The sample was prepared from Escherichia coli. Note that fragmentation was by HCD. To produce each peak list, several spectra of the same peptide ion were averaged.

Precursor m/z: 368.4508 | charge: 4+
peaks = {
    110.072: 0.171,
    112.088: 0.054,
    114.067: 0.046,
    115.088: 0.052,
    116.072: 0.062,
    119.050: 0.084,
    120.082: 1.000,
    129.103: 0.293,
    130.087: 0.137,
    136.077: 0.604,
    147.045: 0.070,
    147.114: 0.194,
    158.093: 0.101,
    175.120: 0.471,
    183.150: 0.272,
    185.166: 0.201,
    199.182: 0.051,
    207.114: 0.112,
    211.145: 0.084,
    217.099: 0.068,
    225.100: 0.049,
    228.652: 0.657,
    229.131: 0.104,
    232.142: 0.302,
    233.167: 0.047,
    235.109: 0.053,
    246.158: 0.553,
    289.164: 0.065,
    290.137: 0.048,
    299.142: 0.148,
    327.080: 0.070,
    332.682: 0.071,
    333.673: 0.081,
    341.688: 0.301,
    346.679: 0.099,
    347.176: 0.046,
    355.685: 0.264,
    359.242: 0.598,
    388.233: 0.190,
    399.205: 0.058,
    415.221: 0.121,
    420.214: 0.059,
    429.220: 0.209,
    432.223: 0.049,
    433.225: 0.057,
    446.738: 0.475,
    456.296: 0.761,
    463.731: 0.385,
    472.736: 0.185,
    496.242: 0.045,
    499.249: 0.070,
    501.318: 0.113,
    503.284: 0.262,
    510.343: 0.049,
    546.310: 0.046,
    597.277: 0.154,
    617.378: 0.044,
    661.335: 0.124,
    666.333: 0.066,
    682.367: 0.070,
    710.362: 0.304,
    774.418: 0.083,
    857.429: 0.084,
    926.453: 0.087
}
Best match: SHRDTLFSAPIAR - 99%
Monoisotopic mass: 1469.7739 Da; Explained intensity: 62%; From protein: Carboxy-S-adenosyl-L-methionine synthase (cmoA, P76290); Taxon: Escherichia coli; Order not fixed by the main ion series: S1-H2, R3-T5
Matched peaks: immonium F at 120.082; y4 at 456.296; y4++ at 228.652; y3 at 359.242; y2 at 246.158; y1 at 175.120; b8-H2O++ at 463.731; b6 at 710.362; int(PI-CO) at 183.150; b6++ at 355.685; b7++ at 429.220; b8++ at 472.736; immonium H at 110.072; b5 at 597.277; b5++ at 299.142; int(FS-CO) at 207.114; y2-NH3 at 229.131; y1-NH3 at 158.093; b6-H2O++ at 346.679; b8-H2O at 926.453; int(PI) at 211.145; b7 at 857.429; a6 at 682.367; b9-H2O++ at 499.249; int(FS-H2O) at 217.099; b7-H2O++ at 420.214; immonium R-NH3 at 112.088; int(FS) at 235.109; b2 at 225.100; b5-H2O++ at 290.137; b6-H2O++ iso1 at 347.176